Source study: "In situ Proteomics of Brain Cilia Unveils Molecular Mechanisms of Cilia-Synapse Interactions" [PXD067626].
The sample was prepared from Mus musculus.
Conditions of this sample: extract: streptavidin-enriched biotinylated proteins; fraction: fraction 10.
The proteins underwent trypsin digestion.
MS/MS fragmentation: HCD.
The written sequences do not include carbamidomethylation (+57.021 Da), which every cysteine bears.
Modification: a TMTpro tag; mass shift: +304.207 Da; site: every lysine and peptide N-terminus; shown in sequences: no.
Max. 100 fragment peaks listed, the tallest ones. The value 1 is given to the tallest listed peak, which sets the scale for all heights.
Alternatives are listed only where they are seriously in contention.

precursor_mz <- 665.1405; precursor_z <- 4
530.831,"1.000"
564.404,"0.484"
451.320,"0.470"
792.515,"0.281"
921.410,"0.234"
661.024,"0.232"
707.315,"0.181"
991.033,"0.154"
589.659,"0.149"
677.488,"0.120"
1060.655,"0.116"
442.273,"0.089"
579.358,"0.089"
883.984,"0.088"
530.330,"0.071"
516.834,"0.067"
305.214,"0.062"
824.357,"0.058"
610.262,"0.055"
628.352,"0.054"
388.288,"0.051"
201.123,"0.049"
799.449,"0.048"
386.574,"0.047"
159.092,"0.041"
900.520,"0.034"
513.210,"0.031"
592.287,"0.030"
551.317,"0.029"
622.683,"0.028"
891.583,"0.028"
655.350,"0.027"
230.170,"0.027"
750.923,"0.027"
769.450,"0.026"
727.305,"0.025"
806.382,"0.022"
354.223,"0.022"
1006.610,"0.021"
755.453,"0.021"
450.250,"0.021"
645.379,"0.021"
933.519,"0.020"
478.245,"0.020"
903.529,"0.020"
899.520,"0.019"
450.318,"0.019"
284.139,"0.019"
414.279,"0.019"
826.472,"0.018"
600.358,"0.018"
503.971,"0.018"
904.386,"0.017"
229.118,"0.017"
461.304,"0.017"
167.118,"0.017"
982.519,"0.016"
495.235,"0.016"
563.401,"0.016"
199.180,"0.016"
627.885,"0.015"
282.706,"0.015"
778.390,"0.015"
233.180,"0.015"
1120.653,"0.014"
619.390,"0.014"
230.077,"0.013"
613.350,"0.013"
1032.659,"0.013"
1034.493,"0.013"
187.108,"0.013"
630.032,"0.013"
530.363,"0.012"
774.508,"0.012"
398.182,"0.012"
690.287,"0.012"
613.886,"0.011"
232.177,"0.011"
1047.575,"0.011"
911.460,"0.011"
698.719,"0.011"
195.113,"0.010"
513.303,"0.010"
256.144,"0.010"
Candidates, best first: {"HWKPPPWNDVDILK": 0.99}
Modified residues: only the fixed ones
Formula: C108[13C]21H196N24[15N]6O29
Calculated monoisotopic mass: 2656.5311 Da
Share of listed intensity explained: 83%
Neutral mass: 2656.533 Da
Termini: one end was not made by the enzyme
Residues whose order the peaks leave open: P6-W7
What each peak is: 159.09: W immonium, 167.12: int. PP-28, 195.11: int. PP, 201.12: int. DI-28, 229.12: int. DI, 230.08: int. ND, 256.14: int. PW-28, 282.71: y2^2+, 284.14: int. PW, 305.21: whole tag, 354.22: b3^3+, 386.57: b4^3+, 398.18: int. PWN, 414.28: a1, 442.27: b1, 451.32: y1, 478.25: int. PPPW, 495.24: int. PPWN, 513.21: int. PWND, 513.30: b7^3+, 530.36: int. KP, 530.83: b3^2+, 551.32: b8^3+, 564.40: y2, 579.36: b4^2+, 589.66: b9^3+, 592.29: int. PPPWN, 600.36: a2, 610.26: int. PPWND, 619.39: int. WK, 622.68: b10^3+, 627.89: b5^2+, 628.35: b2, 661.02: b11^3+, 677.49: y3, 698.72: b12^3+, 707.32: int. PPPWND, 727.31: int. PWNDVD, 750.92: y10^2+, 769.45: b7^2+, 774.51: y4-18, 792.52: y4, 799.45: y11^2+, 826.47: b8^2+, 883.98: b9^2+, 891.58: y5, 933.52: b10^2+, 982.52: b11-17^2+, 991.03: b11^2+, 1006.61: y6, 1032.66: a3, 1047.58: b12^2+, 1060.66: b3, 1120.65: y7